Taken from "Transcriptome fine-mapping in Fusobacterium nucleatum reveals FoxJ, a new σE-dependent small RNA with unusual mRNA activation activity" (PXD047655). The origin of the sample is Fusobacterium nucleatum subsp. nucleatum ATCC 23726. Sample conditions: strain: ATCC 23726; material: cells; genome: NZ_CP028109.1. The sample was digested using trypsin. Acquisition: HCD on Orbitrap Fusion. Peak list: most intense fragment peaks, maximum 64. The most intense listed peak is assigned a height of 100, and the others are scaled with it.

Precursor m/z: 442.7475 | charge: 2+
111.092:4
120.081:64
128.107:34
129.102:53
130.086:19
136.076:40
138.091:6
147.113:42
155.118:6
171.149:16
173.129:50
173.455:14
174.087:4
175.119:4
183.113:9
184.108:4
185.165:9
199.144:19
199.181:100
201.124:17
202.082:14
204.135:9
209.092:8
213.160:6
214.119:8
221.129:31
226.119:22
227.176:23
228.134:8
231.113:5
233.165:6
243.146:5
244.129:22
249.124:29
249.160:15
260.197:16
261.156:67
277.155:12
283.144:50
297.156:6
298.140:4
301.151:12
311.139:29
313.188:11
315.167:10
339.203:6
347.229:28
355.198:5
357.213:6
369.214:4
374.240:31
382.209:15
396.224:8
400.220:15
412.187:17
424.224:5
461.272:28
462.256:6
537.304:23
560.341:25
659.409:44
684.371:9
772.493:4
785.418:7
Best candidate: VTFYLNK (confidence 99%)
Explained intensity: 40%; Backbone bonds with an ion: 6 of 6; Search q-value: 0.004; From protein: Tetratricopeptide repeat protein (HMPREF0397_1026, D5RCU1); Residues: 254-260; Neutral mass: 883.480 Da; Order not fixed by the main ion series: none
Ions assigned:
111.092:4 (unassigned)
120.081:64 (imm. F)
128.107:34 (unassigned)
129.102:53 (y1-18)
130.086:19 (y1-17)
136.076:40 (imm. Y)
138.091:6 (unassigned)
147.113:42 (y1)
155.118:6 (unassigned)
171.149:16 (unassigned)
173.129:50 (a2)
173.455:14 (unassigned)
174.087:4 (unassigned)
175.119:4 (unassigned)
183.113:9 (b2-18)
184.108:4 (unassigned)
185.165:9 (unassigned)
199.144:19 (unassigned)
199.181:100 (unassigned)
201.124:17 (b2)
202.082:14 (unassigned)
204.135:9 (unassigned)
209.092:8 (unassigned)
213.160:6 (unassigned)
214.119:8 (unassigned)
221.129:31 (unassigned)
226.119:22 (unassigned)
227.176:23 (unassigned)
228.134:8 (unassigned)
231.113:5 (unassigned)
233.165:6 (unassigned)
243.146:5 (y2-18)
244.129:22 (y2-17)
249.124:29 (unassigned)
249.160:15 (unassigned)
260.197:16 (unassigned)
261.156:67 (y2)
277.155:12 (unassigned)
283.144:50 (unassigned)
297.156:6 (unassigned)
298.140:4 (unassigned)
301.151:12 (unassigned)
311.139:29 (unassigned)
313.188:11 (unassigned)
315.167:10 (unassigned)
339.203:6 (unassigned)
347.229:28 (unassigned)
355.198:5 (unassigned)
357.213:6 (y3-17)
369.214:4 (unassigned)
374.240:31 (y3)
382.209:15 (unassigned)
396.224:8 (unassigned)
400.220:15 (unassigned)
412.187:17 (internal TFY)
424.224:5 (internal FYL)
461.272:28 (unassigned)
462.256:6 (unassigned)
537.304:23 (y4)
560.341:25 (unassigned)
659.409:44 (unassigned)
684.371:9 (y5)
772.493:4 (unassigned)
785.418:7 (y6)
Probably co-isolated: LIVVNSLK/2 at m/z 443.29, with 227.176 b2, 260.197 y2, 347.229 y3, 461.272 y4, 560.341 y5, 659.409 y6, 772.493 y7